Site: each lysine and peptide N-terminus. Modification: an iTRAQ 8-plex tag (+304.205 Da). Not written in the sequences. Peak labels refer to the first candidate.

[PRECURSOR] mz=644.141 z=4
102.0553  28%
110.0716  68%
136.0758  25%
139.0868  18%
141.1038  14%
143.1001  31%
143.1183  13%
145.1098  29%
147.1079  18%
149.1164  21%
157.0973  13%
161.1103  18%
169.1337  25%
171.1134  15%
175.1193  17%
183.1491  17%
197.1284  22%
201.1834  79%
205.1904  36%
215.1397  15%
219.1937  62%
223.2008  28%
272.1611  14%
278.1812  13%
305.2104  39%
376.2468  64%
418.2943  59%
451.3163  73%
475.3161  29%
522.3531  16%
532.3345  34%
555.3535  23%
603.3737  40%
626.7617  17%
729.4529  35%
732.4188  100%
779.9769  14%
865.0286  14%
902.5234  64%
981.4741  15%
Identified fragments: 451.3163: y1 +K; 729.4529: y10 2+; 779.9769: y11 2+ +T; 865.0286: y13 2+ +GI; 376.2468: b1 +A; 475.3161: b2 +V; 532.3345: b3 +G; 603.3737: b4 +A; 732.4188: b5 +E; 902.5234: b7 +LG; 272.1611: internal-GIT; 102.0553: Imm-E; 305.2104: whole tag
ID: AVGAELGITPVIIRGEELK 99%
PTMs: only the fixed ones
Bond coverage: 10 of 18
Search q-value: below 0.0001
From protein: Aminopeptidase like 1 (A0A3Q1GBX2)
Position in protein: 203-221
Species: Acanthochromis polyacanthus

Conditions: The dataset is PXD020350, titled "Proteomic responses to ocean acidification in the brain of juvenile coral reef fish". The sample was sourced from Acanthochromis polyacanthus. Recorded for this sample: material: whole brain; time: juvenile, 5 weeks old; extract: protein, tryptic peptides, SCX fractionated; mixed channels: control and elevated CO2 (short-term, long-term, inter-generational) for sensitive and tolerant parental phenotypes. Cleaved with trypsin. Source instrument: Q Exactive HF.